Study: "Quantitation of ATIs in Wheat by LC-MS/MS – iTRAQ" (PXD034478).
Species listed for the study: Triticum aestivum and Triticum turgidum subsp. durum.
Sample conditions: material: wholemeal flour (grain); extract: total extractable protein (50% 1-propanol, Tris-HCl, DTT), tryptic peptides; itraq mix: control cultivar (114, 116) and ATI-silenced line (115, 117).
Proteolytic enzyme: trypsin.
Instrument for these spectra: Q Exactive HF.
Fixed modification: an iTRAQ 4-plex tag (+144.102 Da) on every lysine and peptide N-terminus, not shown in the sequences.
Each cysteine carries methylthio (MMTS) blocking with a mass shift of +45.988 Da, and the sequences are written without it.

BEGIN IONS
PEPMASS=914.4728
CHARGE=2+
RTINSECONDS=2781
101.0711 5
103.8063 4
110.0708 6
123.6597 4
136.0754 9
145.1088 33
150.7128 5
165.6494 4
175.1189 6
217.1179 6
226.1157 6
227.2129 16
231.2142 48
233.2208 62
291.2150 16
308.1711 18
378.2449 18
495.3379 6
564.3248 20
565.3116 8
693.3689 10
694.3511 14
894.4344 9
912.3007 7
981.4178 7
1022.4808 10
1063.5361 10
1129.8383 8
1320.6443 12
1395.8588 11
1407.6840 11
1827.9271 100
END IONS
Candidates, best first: {"YLSGEAEQIEWSK": 0.99}
Formula: C77[13C]6H126N18[15N]2O26; Theoretical neutral mass: 1826.9294 Da; Precursor mass error: +0.9 ppm; Backbone bonds with an ion: 12 of 12; Measured neutral mass: 1826.931 Da
Identified fragments:
mz,ion
101.0711,imm(Q)
136.0754,imm(Y)
145.1088,tag ion
291.2150,y1
308.1711,b1
378.2449,y2
564.3248,y3
565.3116,b4
693.3689,y4
694.3511,b5
894.4344,b7
1022.4808,b8
1063.5361,y7
1320.6443,y10
1407.6840,y11
1827.9271,prec